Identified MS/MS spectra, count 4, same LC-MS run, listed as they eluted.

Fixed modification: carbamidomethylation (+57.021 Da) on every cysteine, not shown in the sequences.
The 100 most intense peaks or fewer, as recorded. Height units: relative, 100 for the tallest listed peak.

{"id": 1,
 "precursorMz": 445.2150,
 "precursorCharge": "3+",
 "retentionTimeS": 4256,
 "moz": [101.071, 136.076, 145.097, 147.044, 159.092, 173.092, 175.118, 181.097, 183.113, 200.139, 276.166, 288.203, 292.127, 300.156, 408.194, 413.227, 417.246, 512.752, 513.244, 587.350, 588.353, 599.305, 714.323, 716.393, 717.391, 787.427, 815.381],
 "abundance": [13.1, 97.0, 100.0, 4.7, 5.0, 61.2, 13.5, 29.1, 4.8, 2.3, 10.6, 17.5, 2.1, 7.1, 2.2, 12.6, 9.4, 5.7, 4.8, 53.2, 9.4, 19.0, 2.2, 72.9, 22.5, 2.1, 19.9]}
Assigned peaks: 175.118 [y1 +R]; 276.166 [y2 +T]; 413.227 [y3 +H]; 599.305 [y4 +W]; 300.156 [y4++]; 714.323 [y5 +D]; 815.381 [y6 +T]; 408.194 [y6++]; 292.127 [b2 +YQ]; 512.752 [y8-H2O++]; 513.244 [y8-NH3++]; 101.071 [Imm-Q]; 136.076 [Imm-Y]; 159.092 [Imm-W]
First choice: YQQVTDWHTR (prob. 0.99)
Elemental formula: C59H84N18O18
Matched intensity: 36%
Source protein: Glutamyl-tRNA(Gln) amidotransferase subunit A (gatA, Q88PB9)
Residues: 469-478
Organism: Pseudomonas putida
Another precursor seems to contribute: TAEGIELR/2 at m/z 444.74, with 173.092 [b2]; 288.203 [y2]; 417.246 [y3]; 587.350 [y5]; 716.393 [y6]; 787.427 [y7]

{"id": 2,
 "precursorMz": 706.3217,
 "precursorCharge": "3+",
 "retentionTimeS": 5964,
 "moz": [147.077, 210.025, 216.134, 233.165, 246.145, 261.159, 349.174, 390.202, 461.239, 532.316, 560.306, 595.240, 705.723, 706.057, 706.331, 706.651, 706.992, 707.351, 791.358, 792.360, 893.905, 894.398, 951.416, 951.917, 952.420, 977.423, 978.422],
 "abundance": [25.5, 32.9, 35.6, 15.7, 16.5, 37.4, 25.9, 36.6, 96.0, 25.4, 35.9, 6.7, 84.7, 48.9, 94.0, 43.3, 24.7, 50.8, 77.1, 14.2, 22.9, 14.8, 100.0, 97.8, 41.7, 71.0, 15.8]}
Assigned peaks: 349.174 [y3 +SDK]; 595.240 [y5 +MD]; 791.358 [y7 +PV]; 977.423 [y9 +GE]; 893.905 [y16++]; 951.416 [y17++ +D]; 216.134 [b2 +SK]; 792.360 [y7 isotope]; 951.917 [y17++ isotope]; 952.420 [y17++ 2nd isotope]; 978.422 [y9 isotope]
First choice: SKDGSNFEFKGEPVMDSDK (prob. 0.90)
Elemental formula: C90H137N23O34S
Matched intensity: 43%
Source protein: L-arginine ABC transporter-periplasmic binding subunit (artJ, Q88R52)
Residues: 190-208
Organism: Pseudomonas putida

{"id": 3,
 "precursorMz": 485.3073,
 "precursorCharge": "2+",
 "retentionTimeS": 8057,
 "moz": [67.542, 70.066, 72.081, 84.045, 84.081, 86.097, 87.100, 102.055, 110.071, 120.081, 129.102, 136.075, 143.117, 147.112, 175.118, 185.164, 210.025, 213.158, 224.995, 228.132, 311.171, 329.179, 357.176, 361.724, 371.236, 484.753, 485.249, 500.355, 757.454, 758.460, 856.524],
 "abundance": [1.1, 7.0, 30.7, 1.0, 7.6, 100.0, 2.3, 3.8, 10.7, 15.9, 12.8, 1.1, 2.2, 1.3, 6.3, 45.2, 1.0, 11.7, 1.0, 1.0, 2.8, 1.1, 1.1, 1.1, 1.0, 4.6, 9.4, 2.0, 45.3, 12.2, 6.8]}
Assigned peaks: 175.118 [y1 +R]; 500.355 [y4 +VLL]; 757.454 [y7 +GAE]; 856.524 [y8 +V]; 213.158 [b2 +IV]; 185.164 [a2]; 228.132 [internal VGA]; 357.176 [internal VGAE]; 72.081 [Imm-V]; 84.045 [Imm-E-H2O]; 86.097 [Imm-L/I]; 102.055 [Imm-E]; 87.100 [Imm-L/I isotope]; 758.460 [y7 isotope]
First choice: IVGAEVLLR (prob. 0.95)
Elemental formula: C44H80N12O12
Matched intensity: 77%
Source protein: PAS/PAC/GAF sensor-containing diguanylate cyclase/phosphodiesterase (PP_1983, Q88LF0)
Residues: 869-877
Organism: Pseudomonas putida

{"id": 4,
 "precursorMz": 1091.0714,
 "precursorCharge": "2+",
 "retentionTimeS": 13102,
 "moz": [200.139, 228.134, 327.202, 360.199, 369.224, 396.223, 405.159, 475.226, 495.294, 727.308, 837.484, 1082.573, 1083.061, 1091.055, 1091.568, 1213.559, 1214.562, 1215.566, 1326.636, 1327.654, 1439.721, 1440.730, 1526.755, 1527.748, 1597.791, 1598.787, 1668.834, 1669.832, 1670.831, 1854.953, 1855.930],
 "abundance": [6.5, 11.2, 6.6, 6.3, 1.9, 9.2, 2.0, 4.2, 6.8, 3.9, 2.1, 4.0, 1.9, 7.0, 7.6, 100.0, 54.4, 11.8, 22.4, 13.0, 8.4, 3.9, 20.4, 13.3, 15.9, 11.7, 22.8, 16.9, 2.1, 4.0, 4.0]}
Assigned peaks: 360.199 [y3 +ANR]; 475.226 [y4 +D]; 727.308 [y6 +HD]; 1213.559 [y10]; 1326.636 [y11 +I]; 1439.721 [y12 +L]; 1526.755 [y13 +S]; 1597.791 [y14 +A]; 1668.834 [y15 +A]; 1854.953 [y17 +SV]; 228.134 [b2 +QV]; 327.202 [b3 +V]; 396.223 [b4-H2O]; 495.294 [b5-H2O]; 837.484 [b9-H2O]; 200.139 [a2]; 1214.562 [y10 isotope]; 1215.566 [y10 2nd isotope]; 1440.730 [y12 isotope]; 1527.748 [y13 isotope]; 1598.787 [y14 isotope]; 1669.832 [y15 isotope]; 1670.831 [y15 2nd isotope]
First choice: QVVSVAASLIPFLEHDDANR (prob. 0.99)
Elemental formula: C96H153N27O31
Matched intensity: 90%
Source protein: DNA-directed RNA polymerase subunit beta (rpoB, Q88QP2)
Residues: 664-683
Organism: Pseudomonas putida

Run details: The sample was obtained from Pseudomonas putida KT2440. Conditions of this sample: strain: PaW85 (KT2440 isogenic); material: whole cells; genotype: wild type; medium: M9 glucose + casamino acids; time: mid-log phase. For digestion, trypsin was used. Source instrument: LTQ Orbitrap XL.